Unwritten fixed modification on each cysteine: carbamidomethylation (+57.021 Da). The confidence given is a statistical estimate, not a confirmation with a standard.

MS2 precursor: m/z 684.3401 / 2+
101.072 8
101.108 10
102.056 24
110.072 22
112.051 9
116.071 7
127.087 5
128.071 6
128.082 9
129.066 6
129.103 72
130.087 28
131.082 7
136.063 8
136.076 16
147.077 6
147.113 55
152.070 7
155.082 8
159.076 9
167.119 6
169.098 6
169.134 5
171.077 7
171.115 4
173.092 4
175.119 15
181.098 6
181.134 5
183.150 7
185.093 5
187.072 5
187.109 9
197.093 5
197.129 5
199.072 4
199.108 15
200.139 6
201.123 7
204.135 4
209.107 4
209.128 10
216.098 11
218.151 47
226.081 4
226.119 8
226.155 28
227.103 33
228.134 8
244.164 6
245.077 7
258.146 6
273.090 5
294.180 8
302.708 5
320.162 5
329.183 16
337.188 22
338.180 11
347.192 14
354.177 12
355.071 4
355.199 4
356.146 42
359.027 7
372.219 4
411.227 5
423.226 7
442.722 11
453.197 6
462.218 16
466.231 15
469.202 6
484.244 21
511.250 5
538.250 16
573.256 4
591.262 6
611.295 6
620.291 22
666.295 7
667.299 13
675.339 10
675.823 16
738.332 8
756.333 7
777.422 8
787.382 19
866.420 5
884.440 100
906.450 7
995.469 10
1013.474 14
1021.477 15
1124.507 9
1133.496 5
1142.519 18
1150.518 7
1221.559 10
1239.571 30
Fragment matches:
ion	m/z
y1 +K	147.113
y2 +A	218.151
y3 +E	347.192
y4 +D	462.218
y5 +E	591.262
y7 +PV	787.382
y8 +P	884.440
y8²⁺	442.722
y9 +E	1013.474
y10 +E	1142.519
y11 +P	1239.571
y11²⁺	620.291
b2 +KP	226.155
b3 +E	355.199
b4 +E	484.244
b7 +PPV	777.422
b8 +E	906.450
b9 +D	1021.477
b9²⁺	511.250
b10 +E	1150.518
b11 +A	1221.559
b11²⁺	611.295
y1-H2O	129.103
y1-NH3	130.087
y2-H2O	200.139
y2-NH3	201.123
y3-H2O	329.183
y5-H2O	573.256
y8-H2O	866.420
y9-H2O	995.469
y10-H2O	1124.507
b2-NH3	209.128
b3-H2O	337.188
b4-H2O	466.231
b10-NH3	1133.496
a1	101.108
precursor-H2O²⁺	675.339
precursor-NH3²⁺	675.823
int PV-CO	169.134
int PV	197.129
int PE-CO	199.108
int PE	227.103
int ED	245.077
int PPV	294.180
int PEE	356.146
int EPPV	423.226
int PEEP	453.197
int PPVED	538.250
E immonium	102.056
Assignment: KPEEPPVEDEAK - 99%
Molecular formula: C59H94N14O23 | Monoisotopic mass: 1366.6616 Da | Species: Caenorhabditis elegans | Measured neutral mass: 1366.666 Da | Residues whose order the peaks leave open: P6-V7

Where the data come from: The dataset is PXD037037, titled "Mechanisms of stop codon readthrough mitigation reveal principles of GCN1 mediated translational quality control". Species in the dataset: Caenorhabditis elegans and Homo sapiens. The protease used was trypsin. Fragmentation by HCD; spectra measured on Q Exactive HF.